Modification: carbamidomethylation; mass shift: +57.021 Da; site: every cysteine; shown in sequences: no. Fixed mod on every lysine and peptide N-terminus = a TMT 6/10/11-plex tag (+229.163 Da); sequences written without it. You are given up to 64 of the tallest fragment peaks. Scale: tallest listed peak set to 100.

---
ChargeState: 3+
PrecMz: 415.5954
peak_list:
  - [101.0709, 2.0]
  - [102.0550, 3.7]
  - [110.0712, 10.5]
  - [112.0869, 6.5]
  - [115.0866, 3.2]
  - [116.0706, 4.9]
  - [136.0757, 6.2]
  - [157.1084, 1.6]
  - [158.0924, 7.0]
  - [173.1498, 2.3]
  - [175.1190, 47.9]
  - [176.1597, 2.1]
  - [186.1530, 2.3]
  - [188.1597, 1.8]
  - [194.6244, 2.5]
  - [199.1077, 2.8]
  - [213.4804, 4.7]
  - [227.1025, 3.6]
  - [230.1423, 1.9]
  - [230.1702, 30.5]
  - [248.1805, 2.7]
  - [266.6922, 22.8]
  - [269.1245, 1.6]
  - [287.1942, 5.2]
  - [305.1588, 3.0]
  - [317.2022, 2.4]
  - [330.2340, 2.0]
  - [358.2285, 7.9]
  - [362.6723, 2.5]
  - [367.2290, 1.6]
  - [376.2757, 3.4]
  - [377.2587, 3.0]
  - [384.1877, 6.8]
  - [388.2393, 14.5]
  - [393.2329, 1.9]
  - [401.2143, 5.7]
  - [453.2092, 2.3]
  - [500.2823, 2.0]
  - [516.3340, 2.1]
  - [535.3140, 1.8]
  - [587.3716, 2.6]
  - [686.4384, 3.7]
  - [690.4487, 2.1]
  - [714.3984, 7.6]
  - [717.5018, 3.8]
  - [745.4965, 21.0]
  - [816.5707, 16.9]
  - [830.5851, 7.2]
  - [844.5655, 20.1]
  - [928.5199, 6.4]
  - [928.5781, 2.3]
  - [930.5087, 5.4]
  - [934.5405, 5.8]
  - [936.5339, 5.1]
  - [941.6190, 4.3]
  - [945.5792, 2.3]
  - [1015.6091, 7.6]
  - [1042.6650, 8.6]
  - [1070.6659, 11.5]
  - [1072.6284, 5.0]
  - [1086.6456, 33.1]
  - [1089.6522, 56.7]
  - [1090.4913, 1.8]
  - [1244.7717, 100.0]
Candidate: SAKVPER (very high, 99%)
PTMs: only the fixed ones | Calculated mass: 1243.7654 Da | Intensity explained: 54% | Cleavages seen: 6 of 6 | Protein: Nucleolar and coiled-body phosphoprotein 1 (NOLC1, Q14978) | Protein's organism: Homo sapiens | Observed mass: 1243.764 Da
What each peak is:
102.0550  imm(E)
112.0869  imm(R-NH3)
157.1084  y1-H2O
158.0924  y1-NH3
175.1190  y1
230.1702  tag ion
317.2022  b1
384.1877  y3-NH3
388.2393  b2
401.2143  y3
500.2823  y4
717.5018  a3
745.4965  b3
816.5707  a4
844.5655  b4
928.5781  y6
941.6190  b5
1042.6650  a6
1070.6659  b6
1244.7717  prec

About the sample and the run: Source species: Homo sapiens. The sample: material: esophageal biopsy; multiplexed: Barrett's esophagus, paired adjacent normal and non-Barrett's control biopsies. Digestion was done with trypsin. MS/MS acquired on Q Exactive HF-X. Fragment m/z values are singly charged equivalents where a charge could be assigned, and as recorded otherwise.